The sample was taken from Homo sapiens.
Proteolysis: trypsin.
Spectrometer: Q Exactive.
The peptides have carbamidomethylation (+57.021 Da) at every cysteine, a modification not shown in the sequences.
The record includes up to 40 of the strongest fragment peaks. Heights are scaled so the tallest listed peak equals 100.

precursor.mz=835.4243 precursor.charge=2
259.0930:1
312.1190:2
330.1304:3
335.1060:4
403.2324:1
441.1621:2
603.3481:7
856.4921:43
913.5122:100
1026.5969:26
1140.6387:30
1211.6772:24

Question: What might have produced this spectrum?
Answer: EAEEANLGPGVSIVER 0.99

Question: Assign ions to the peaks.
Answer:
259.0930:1 int. EE
312.1190:2 b3-18
330.1304:3 b3
335.1060:4 n/a
403.2324:1 y3
441.1621:2 b4-18
603.3481:7 y5
856.4921:43 y8
913.5122:100 y9
1026.5969:26 y10
1140.6387:30 y11
1211.6772:24 y12

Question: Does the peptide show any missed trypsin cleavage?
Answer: No site was missed.

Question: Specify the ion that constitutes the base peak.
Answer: m/z 913.5122 = y9; the last 9 residues (GPGVSIVER), charge 1+.